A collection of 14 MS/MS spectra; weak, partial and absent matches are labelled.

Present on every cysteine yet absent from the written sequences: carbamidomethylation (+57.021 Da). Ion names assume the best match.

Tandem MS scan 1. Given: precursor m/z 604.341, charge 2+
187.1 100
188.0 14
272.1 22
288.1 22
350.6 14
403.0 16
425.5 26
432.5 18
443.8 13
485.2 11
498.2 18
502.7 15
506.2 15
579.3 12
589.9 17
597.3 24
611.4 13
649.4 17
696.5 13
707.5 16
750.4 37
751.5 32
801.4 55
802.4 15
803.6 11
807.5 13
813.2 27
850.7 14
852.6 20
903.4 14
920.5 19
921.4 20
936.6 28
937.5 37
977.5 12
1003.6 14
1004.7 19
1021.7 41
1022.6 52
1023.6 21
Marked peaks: 187.1 y2 +PA, 288.1 y3 +T, 611.4 y6 +PLL, 936.6 y9 +PPM, 272.1 b3 +AVT, 597.3 b6 +PPM, 807.5 b8 +PL, 920.5 b9 +L, 1021.7 b10 +T, 579.3 b6-H2O, 1003.6 b10-H2O
Peptide matches:
  AVTPPMPLLTPA, 90%

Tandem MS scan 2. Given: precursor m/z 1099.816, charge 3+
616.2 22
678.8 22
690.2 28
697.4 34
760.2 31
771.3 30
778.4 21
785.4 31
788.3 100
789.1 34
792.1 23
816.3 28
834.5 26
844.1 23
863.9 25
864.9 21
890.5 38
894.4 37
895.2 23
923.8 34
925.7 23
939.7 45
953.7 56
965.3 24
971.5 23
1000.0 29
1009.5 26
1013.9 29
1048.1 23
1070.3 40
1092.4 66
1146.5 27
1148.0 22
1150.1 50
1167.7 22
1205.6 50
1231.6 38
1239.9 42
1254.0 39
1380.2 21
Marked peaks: 894.4 y8, 1009.5 y9 +D, 1205.6 y11 +PV, 760.2 y14++ +PSE, 816.3 y15++ +L, 788.3 b7, 1231.6 b11, 616.2 b11++, 690.2 b12++ +F, 890.5 b16++, 789.1 b7 M+1, 895.2 y8 M+1
Peptide matches:
  N[Deamidated]GEENKDDDNVFSSNLPSEPVDISTAMSER, 65%
  NGEEN[Deamidated]KDDDNVFSSNLPSEPVDISTAMSER, 10%
  NGEENKDDDN[Deamidated]VFSSNLPSEPVDISTAMSER, 5%

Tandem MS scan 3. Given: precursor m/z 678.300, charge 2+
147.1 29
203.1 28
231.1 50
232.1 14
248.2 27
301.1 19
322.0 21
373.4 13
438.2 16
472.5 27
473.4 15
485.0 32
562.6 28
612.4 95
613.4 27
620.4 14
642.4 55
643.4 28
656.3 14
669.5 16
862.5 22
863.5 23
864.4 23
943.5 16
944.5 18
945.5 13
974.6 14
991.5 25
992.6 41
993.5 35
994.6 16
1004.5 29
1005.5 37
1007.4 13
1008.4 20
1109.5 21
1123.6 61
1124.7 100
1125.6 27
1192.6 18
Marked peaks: 147.1 y1 +Q, 248.2 y2 +T, 1004.5 y9, 1192.6 y11 +GM, 1007.4 b9, 231.1 y2-NH3, 203.1 b2-H2O, 656.3 b6-H2O, 669.5 precursor-H2O++
Peptide matches:
  YGMPPQDAFTTQ, 80%

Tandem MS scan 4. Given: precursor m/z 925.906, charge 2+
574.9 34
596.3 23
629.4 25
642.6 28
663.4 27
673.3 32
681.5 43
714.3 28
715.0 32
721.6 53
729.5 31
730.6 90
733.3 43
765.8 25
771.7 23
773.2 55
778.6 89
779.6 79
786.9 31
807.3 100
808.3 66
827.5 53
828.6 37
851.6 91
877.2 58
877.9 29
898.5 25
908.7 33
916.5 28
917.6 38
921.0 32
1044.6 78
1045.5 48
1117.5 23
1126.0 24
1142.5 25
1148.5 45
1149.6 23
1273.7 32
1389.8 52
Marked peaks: 807.3 y7, 673.3 b6, 916.5 b8 +QD, 1044.6 b9 +Q, 851.6 b15++, 898.5 b8-H2O, 808.3 y7 M+1, 1045.5 b9 M+1
Peptide matches:
  LKNTSEQDQPMGGWEM, 85%

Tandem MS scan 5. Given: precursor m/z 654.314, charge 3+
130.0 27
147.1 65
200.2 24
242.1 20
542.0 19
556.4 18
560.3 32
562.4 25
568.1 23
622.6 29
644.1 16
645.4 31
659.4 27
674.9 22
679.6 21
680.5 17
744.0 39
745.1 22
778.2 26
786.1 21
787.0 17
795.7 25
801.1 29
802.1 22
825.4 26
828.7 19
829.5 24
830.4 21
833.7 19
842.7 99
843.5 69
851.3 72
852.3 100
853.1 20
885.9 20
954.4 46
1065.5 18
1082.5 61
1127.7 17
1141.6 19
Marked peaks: 147.1 y1 +Q, 674.9 y6, 795.7 y13++, 644.1 b10++, 679.6 b11++ +A, 801.1 b13++ +EN, 851.3 b14++ +T, 786.1 y7-H2O, 242.1 b2 or y2-H2O, 744.0 b6 or b12++, 842.7 b14-H2O++ or b14-NH3++
Peptide matches:
  LQEEMLQREEAENTLQ, 99%

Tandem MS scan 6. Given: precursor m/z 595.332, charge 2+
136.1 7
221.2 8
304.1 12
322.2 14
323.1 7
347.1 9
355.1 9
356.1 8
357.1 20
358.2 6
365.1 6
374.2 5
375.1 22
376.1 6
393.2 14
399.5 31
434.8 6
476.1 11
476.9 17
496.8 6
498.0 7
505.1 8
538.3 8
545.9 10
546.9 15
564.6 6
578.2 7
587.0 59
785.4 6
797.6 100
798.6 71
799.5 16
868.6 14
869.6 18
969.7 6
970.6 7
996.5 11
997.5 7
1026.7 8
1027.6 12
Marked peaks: 374.2 y3 +NIK, 797.6 y7, 399.5 y7++, 868.6 y8 +A, 434.8 y8++, 969.7 y9 +T, 1026.7 y10 +G, 221.2 b2 +YG, 322.2 b3 +T, 393.2 b4 +A, 304.1 b3-H2O, 375.1 b4-H2O, 365.1 a4, 376.1 b4-H2O M+1
Peptide matches:
  YGTAPVNLNIK, 99%

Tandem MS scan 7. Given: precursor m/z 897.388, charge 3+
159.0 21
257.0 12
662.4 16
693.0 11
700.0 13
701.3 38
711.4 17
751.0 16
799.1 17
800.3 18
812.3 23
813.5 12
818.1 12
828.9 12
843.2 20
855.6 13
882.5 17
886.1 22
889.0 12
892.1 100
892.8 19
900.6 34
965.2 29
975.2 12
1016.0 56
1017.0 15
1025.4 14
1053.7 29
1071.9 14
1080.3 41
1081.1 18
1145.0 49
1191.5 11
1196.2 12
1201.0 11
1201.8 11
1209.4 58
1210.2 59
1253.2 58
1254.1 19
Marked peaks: 711.4 y7, 812.3 y8 +T, 843.2 y15++, 900.6 y16++ +D, 965.2 y17++ +E, 1080.3 y19++ +ET, 1209.4 y21++ +EE, 159.0 immonium W
Peptide matches:
  WSEEETEDEEEEKEVTPESGPPK, 75%

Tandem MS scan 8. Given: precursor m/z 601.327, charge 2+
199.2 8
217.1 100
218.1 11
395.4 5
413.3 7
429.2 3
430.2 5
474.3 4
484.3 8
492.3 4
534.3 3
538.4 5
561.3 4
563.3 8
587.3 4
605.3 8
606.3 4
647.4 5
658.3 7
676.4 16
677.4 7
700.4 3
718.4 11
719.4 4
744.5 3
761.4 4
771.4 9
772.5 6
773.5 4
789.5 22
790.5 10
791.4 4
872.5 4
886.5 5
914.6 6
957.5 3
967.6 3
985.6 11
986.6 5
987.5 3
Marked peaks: 217.1 y2 +PT, 413.3 y4 +PV, 484.3 y5 +A, 429.2 b4, 647.4 b6 +FA, 718.4 b7 +A, 789.5 b8 +A, 886.5 b9 +P, 985.6 b10 +V, 700.4 b7-H2O, 771.4 b8-H2O, 967.6 b10-H2O, 761.4 a8, 719.4 b7 M+1, 772.5 b8-H2O M+1, 790.5 b8 M+1, 986.6 b10 M+1
Peptide matches:
  ILDSFAAAPVPT, 99%

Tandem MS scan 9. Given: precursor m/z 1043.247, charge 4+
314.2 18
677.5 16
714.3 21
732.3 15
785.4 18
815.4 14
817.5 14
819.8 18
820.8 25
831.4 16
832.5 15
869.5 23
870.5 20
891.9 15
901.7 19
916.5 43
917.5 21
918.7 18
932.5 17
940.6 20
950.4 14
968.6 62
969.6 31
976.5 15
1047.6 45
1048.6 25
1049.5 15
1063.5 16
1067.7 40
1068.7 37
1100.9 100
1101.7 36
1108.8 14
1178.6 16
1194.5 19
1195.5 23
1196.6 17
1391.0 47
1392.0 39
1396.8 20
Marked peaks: 916.5 y9, 1063.5 y10 +F, 1178.6 y11 +D, 869.5 b8, 968.6 b9 +V, 1067.7 b10 +V, 314.2 y3-H2O or a3, 917.5 y9 M+1, 969.6 b9 M+1
Peptide matches:
  VLEPSETLVVSSETPTEVYPEPSTSTTMDFPESSAIEAL, 60%

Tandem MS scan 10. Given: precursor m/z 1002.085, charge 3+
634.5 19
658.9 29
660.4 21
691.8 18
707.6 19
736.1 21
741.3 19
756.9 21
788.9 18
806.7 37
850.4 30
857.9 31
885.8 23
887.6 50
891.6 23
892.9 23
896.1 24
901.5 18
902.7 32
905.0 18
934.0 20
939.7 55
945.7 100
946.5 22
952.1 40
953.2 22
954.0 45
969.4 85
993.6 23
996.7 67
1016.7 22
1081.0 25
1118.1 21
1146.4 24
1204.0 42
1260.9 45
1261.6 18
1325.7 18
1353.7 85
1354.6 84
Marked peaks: 901.5 y9, 887.6 y17++, 952.1 y18++ +E, 1016.7 y19++ +E, 1081.0 y20++ +E, 1260.9 y23++ +DDE, 1353.7 y25++ +GE, 902.7 y25+++, 945.7 y26+++ +Q, 969.4 y27+++ +A, 1204.0 b23++
Peptide matches:
  VAQGEDDEEEEEEAEEEGVSGASLSSHR, 90%

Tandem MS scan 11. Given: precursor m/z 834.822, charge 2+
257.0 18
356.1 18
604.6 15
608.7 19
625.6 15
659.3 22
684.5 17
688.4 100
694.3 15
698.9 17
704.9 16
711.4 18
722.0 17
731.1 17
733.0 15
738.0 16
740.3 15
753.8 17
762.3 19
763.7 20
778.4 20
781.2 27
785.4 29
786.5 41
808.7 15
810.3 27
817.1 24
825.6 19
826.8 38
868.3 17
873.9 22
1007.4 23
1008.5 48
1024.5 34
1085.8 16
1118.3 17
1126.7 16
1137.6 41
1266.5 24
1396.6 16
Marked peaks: 778.4 y6, 1008.5 y8 +TE, 1137.6 y9 +E, 1266.5 y10 +E, 762.3 b6, 733.0 y12-H2O++, 826.8 precursor-NH3++
Peptide matches:
  WSEEETEDEEEEK, 90%

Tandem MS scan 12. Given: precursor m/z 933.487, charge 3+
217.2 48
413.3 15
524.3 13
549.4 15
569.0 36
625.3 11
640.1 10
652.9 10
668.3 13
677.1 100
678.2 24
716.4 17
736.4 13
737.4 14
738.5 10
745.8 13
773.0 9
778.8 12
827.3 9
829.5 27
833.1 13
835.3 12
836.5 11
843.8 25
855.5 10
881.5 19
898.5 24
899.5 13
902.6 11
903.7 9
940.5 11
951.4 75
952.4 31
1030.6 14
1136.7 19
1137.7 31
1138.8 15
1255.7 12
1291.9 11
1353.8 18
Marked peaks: 217.2 y2 +PT, 413.3 y4 +PV, 1030.6 y10, 1255.7 y12 +PQ, 677.1 y13++ +P, 902.6 y18++, 951.4 y19++ +P, 524.3 b7, 625.3 b8 +T, 898.5 b11 +TAT, 1291.9 b28++, 899.5 b11 M+1
Peptide matches:
  AAAAPAATTATPPPEGAPPQPGVHNLPVPT, 90%

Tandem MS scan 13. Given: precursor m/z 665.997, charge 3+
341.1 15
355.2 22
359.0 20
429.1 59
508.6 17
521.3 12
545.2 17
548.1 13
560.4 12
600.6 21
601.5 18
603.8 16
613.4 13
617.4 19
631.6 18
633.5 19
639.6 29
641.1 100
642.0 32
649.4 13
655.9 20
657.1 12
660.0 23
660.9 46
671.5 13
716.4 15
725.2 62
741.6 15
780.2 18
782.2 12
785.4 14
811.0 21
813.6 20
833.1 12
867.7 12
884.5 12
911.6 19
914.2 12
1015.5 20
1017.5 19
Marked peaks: 1015.5 y9, 641.1 y12++ +PPA, 725.2 y14++ +PA, 911.6 y18++, 548.1 b6, 716.4 b8 +PA, 660.0 precursor-H2O+++
Peptide matches:
  SSSGTQPAPPAPASPWDSKK, 85%

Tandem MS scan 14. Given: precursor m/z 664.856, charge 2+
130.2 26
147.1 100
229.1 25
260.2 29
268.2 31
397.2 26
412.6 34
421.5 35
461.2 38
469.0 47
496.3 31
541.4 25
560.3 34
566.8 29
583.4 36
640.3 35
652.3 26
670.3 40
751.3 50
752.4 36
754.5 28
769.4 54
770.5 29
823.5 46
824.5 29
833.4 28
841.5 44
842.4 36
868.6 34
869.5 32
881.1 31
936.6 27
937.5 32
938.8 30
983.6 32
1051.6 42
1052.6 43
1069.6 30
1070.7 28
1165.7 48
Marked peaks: 147.1 y1 +Q, 260.2 y2 +I, 461.2 y4 +NS, 560.3 y5 +V, 833.4 y8 +SSV, 229.1 b2 +VE, 397.2 b4 +PA, 496.3 b5 +V, 583.4 b6 +S, 670.3 b7 +S, 769.4 b8 +V, 868.6 b9 +V, 1069.6 b11 +NS, 130.2 y1-NH3, 652.3 b7-H2O, 770.5 b8 M+1
Peptide matches:
  VEPAVSSVVNSIQ, 99%

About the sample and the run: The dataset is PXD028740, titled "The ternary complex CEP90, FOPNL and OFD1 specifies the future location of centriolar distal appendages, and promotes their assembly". Sample source (organism): Homo sapiens. The peptides result from digestion with trypsin. MS instrument: Orbitrap Fusion | fragmentation: CID. The fragment scans are low resolution (about ±0.5 m/z).